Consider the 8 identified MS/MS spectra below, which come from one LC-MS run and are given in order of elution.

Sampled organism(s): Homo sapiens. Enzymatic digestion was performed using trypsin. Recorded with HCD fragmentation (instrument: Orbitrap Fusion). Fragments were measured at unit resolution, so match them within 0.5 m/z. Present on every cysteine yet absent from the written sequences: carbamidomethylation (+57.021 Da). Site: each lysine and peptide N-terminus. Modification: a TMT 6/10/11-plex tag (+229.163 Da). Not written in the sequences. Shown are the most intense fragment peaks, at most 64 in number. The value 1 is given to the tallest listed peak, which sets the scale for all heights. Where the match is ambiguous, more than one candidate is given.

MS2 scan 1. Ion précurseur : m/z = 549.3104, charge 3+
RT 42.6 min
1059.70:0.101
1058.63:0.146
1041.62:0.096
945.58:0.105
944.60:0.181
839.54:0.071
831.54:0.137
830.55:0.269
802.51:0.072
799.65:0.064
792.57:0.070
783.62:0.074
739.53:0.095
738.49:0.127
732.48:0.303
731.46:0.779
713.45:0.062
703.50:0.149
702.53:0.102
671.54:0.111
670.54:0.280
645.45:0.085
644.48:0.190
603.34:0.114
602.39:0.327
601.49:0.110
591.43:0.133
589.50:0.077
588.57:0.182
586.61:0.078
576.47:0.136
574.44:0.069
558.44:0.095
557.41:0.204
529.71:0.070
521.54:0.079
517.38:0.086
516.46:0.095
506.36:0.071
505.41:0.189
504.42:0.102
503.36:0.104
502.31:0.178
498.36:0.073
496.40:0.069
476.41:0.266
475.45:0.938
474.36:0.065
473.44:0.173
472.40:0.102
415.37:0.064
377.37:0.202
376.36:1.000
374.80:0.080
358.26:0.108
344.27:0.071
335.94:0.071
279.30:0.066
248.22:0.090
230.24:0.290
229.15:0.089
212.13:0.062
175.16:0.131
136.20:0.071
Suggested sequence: NEEEVNNLVK
Conf.: confident, 99%
Calculated mass: 1644.9088 Da
Fragment annotation: b1 at 344.27, y1 at 376.36, y1+i at 377.37, b2 at 473.44, b2+i at 474.36, y2 at 475.45, y2+i at 476.41, a3 at 574.44, b8^2 at 586.61, y3 at 588.57, y3+i at 589.50, b3 at 602.39, b3+i at 603.34, y4 at 702.53, a4 at 703.50, b4-18 at 713.45, b4 at 731.46, b4+i at 732.48, y5-17 at 799.65, b5 at 830.55, b5+i at 831.54, b6 at 944.60, b6+i at 945.58, b7-17 at 1041.62, b7 at 1058.63, b7+i at 1059.70

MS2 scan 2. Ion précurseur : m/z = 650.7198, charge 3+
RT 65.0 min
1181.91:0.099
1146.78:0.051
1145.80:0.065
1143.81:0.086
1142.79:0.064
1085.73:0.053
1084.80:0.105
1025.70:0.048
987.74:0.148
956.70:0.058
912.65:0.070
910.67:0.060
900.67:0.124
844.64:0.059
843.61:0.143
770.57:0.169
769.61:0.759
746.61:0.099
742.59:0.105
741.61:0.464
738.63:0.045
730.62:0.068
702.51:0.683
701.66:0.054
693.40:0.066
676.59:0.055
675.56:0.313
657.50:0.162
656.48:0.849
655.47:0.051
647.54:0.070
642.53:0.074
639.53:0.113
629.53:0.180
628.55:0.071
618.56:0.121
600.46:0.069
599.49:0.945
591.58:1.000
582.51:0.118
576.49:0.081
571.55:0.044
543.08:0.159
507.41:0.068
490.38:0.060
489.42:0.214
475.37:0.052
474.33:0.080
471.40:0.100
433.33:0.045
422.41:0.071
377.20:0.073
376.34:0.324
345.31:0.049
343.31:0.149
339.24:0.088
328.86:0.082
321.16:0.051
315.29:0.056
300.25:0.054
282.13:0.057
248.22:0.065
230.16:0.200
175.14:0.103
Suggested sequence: LQQGIPPSGPAGELK
Conf.: confident, 99%
Calculated mass: 1949.1352 Da
Fragment annotation: a1 at 315.29, b4^2 at 328.86, b1 at 343.31, y1 at 376.34, y1+i at 377.20, y6^2 at 422.41, b2 at 471.40, y2 at 489.42, y2+i at 490.38, y9^2 at 543.08, a3 at 571.55, y10-18^2 or b3-17 at 582.51, y10^2 at 591.58, b3 at 599.49, y3 at 618.56, a4 at 628.55, b11-18^2 at 629.53, b4 at 656.48, y4 at 675.56, a5 at 741.61, y5 at 746.61, b5 at 769.61, b5+i at 770.57, y6 at 843.61, y6+i at 844.64, y7 at 900.67, y8 at 987.74, y9 at 1084.80, y9+i at 1085.73, y10 at 1181.91

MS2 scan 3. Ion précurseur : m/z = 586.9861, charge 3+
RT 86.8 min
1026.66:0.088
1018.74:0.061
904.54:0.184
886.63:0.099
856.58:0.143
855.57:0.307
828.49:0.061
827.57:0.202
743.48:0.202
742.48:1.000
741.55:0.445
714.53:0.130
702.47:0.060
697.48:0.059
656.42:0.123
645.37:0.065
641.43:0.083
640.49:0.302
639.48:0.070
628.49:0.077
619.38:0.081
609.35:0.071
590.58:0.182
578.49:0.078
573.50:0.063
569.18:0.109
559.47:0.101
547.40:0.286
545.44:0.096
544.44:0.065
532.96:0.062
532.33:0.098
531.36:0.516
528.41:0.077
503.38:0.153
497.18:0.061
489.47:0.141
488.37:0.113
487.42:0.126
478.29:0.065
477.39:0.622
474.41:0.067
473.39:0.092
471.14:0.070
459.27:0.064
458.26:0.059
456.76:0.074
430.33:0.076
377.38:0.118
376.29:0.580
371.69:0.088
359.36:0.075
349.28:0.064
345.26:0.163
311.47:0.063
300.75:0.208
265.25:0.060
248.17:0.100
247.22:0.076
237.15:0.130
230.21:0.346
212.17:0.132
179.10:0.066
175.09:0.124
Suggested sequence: DWPNIYTYTK
Conf.: confident, 99%
Calculated mass: 1757.9394 Da
Fragment annotation: b1 at 345.26, y1-17 at 359.36, y1 at 376.29, y1+i at 377.38, y2 at 477.39, y2+i at 478.29, a2 at 503.38, b2 at 531.36, b2+i at 532.33, b3 at 628.49, y3 at 640.49, y3+i at 641.43, y4 at 741.55, b4 at 742.48, b4+i at 743.48, b5 at 855.57, b5+i at 856.58, y5 at 904.54, b6 at 1018.74

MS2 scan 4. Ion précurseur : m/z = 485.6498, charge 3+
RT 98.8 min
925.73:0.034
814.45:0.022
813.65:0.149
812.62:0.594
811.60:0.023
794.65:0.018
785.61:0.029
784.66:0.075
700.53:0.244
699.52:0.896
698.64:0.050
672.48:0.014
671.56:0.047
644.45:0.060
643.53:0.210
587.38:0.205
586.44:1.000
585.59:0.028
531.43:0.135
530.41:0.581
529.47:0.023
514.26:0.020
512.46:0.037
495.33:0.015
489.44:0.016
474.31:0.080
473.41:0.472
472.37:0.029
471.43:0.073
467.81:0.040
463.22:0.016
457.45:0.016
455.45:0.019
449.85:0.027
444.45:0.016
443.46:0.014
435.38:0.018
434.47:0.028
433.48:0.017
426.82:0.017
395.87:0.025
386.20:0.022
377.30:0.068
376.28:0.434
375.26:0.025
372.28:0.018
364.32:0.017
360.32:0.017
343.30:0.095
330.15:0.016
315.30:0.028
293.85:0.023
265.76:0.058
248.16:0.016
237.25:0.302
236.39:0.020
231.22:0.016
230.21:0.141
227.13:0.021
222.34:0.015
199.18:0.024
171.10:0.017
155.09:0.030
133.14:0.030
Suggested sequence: LQDLLLGPK
Conf.: confident, 99%
Calculated mass: 1453.9274 Da
Fragment annotation: y2^2 at 237.25, y3^2 at 265.76, a1 at 315.30, b1 at 343.30, y1 at 376.28, y1+i at 377.30, b2 at 471.43, b2+i at 472.37, y2 at 473.41, y2+i at 474.31, y3-18 at 512.46, y3 at 530.41, y3+i at 531.43, b3 at 586.44, b3+i at 587.38, y4 at 643.53, y4+i at 644.45, b4 at 699.52, b4+i at 700.53, b5 at 812.62, b5+i at 813.65, b6 at 925.73

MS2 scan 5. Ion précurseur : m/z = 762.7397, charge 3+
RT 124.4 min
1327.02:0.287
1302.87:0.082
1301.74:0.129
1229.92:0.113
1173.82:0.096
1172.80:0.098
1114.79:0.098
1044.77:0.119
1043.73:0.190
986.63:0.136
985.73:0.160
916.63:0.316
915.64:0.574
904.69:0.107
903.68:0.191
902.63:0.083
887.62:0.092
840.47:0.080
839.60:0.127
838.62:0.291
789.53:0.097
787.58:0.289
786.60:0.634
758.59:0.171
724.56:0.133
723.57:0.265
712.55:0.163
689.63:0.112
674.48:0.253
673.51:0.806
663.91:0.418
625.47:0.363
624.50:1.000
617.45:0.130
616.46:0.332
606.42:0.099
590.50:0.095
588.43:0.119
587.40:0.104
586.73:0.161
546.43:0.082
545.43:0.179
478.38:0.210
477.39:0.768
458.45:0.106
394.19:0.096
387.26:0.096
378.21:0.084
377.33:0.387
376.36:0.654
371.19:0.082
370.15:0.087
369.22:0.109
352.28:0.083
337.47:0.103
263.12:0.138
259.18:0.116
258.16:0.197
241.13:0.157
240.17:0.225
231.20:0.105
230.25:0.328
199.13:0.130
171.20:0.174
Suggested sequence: FPAAGLEQEEFDVFTK
Conf.: confident, 99%
Calculated mass: 2285.1985 Da
Fragment annotation: y1 at 376.36, y2 at 477.39, y2+i at 478.38, b3 at 545.43, b3+i at 546.43, a4 at 588.43, b4 at 616.46, b4+i at 617.45, y3 at 624.50, y3+i at 625.47, b5 at 673.51, b5+i at 674.48, y4 at 723.57, y4+i at 724.56, a6 at 758.59, b6 at 786.60, b6+i at 787.58, y5 at 838.62, y5+i at 839.60, a7 at 887.62, b7 at 915.64, b7+i at 916.63, y6 at 985.73, b8 at 1043.73, b8+i at 1044.77, y7 at 1114.79, b9 at 1172.80, b10 at 1301.74, b10+i at 1302.87

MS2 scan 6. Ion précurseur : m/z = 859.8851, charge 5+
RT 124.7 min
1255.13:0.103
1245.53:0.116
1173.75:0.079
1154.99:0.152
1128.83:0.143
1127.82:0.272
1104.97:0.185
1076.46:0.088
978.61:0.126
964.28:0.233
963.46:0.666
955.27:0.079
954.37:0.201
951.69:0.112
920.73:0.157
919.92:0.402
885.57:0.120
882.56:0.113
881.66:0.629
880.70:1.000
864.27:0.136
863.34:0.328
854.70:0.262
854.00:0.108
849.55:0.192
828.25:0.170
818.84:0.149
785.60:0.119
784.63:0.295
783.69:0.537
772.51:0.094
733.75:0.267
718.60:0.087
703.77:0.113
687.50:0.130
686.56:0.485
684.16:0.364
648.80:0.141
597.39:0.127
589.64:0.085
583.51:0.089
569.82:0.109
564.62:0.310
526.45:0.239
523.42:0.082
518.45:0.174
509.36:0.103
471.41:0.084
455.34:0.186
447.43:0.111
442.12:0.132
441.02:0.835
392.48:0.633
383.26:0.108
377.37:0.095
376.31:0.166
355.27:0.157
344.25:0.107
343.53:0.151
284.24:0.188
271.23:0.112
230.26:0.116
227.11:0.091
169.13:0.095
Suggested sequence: YRLPPGVDPAAVTSALSPEGVLSIQAAPASAQAPPPAAAK
Conf.: fairly confident, 90%
Calculated mass: 4294.3731 Da
Fragment annotation: y1 at 376.31, y6^2 at 392.48, y7^2 at 441.02, y2 at 447.43, y3 at 518.45, b8^2 at 564.62, y4 at 589.64, b11^2 at 684.16, y5 at 686.56, y5+i at 687.50, y13^2 at 703.77, b12^2 at 733.75, y6 at 783.69, y6+i at 784.63, b15^2 at 863.34, y7 at 880.70, y7+i at 881.66, b16^2 at 919.92, y8 at 951.69, b17^2 at 963.46, b19^2 at 1076.46, b20^2 at 1104.97, b8 at 1127.82, b8+i at 1128.83, b23-18^2 at 1245.53

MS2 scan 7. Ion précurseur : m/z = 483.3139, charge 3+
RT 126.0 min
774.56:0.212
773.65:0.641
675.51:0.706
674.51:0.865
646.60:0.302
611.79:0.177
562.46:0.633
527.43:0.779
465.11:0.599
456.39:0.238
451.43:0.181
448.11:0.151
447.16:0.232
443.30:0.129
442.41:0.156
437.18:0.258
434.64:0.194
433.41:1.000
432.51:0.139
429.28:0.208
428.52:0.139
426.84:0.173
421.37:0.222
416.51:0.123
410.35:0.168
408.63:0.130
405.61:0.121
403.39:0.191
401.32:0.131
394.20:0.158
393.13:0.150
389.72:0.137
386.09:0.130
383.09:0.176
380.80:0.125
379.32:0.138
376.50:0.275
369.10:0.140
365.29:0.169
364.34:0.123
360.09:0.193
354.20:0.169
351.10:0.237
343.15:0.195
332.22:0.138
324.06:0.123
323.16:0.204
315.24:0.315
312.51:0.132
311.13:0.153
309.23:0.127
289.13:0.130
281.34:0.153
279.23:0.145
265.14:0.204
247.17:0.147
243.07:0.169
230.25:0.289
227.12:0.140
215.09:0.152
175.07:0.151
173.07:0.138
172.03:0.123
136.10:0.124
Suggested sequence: IIAFVLEGK
Conf.: confident, 99%
Calculated mass: 1446.9216 Da
Fragment annotation: a1 at 315.24, y2 at 433.41, b2 at 456.39, b3 at 527.43, y3 at 562.46, b4 at 674.51, b5 at 773.65

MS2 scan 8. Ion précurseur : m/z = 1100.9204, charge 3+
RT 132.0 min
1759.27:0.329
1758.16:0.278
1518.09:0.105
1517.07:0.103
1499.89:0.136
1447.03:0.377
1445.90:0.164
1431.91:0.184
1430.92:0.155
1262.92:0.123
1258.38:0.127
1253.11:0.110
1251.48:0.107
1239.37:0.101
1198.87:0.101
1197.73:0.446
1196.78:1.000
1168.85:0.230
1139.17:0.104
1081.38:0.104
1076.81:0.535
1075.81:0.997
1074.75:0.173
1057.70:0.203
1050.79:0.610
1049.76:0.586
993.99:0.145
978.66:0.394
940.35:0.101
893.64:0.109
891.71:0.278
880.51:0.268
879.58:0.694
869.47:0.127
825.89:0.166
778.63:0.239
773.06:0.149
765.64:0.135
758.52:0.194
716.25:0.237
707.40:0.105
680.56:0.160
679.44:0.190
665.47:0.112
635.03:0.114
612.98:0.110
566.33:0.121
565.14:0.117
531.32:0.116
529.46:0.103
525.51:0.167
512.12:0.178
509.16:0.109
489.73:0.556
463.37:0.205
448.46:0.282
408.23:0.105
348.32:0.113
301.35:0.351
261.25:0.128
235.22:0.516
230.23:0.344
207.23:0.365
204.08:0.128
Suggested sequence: AFPYGNVAFPHLPGSAPSWPSLVDTSK
Conf.: confident, 99%
Calculated mass: 3299.7385 Da
Fragment annotation: b1 at 301.35, b2 at 448.46, y2 at 463.37, b8^2 at 525.51, y4 at 679.44, b11^2 at 716.25, b5 at 765.64, y5 at 778.63, b6 or y15^2 at 879.58, y6 at 891.71, b7 or y7 at 978.66, b8 at 1049.76, y8-18 at 1057.70, y8 at 1075.81, y8+i at 1076.81, b9 at 1196.78, b9+i at 1197.73, b11 at 1430.92, y11 at 1445.90, y12-17 at 1499.89, y12 at 1517.07, y12+i at 1518.09, y15 at 1758.16, y15+i at 1759.27